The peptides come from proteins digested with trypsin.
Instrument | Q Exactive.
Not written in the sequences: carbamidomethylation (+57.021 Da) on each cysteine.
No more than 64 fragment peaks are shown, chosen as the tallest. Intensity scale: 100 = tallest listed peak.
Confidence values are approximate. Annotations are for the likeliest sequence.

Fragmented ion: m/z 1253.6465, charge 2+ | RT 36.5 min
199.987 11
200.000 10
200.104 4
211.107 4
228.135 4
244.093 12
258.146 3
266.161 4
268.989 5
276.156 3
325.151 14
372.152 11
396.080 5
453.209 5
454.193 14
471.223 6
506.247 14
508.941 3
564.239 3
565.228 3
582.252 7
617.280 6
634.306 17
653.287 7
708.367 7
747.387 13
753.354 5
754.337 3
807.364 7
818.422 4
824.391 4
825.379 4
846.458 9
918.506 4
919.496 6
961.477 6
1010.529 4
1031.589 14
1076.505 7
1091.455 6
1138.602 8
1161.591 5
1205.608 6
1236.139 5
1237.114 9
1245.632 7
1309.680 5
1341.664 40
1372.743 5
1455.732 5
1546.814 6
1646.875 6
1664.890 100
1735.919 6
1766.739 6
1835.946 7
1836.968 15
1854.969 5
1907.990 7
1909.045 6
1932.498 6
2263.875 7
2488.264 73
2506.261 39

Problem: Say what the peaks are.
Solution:
y2 +EK	276.156
y4 +TE	506.247
y5 +Q	634.306
y6 +I	747.387
y7 +V	846.458
y8 +D	961.477
y9 +D	1076.505
y11 +HK	1341.664
y14 +PLI	1664.890
y15 +A	1735.919
y16 +T	1836.968
y17 +A	1907.990
b2 +QV	228.135
b4 +NE	471.223
y2-H2O	258.146
y5-NH3	617.280
y14-H2O	1646.875
b2-NH3	211.107
b3-NH3	325.151
b4-H2O	453.209
b4-NH3	454.193
b5-NH3	582.252
b6-NH3	653.287
b7-H2O	753.354
b7-NH3	754.337
b8-H2O	824.391
b8-NH3	825.379
b17-H2O	1854.969
internal-QA	200.104
internal-NE	244.093
internal-HK	266.161
internal-NEQ	372.152

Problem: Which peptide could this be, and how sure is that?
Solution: QVNEQATAPLIHKDDVIQTEEK (secure)

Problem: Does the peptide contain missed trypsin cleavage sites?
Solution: 1 (after K13).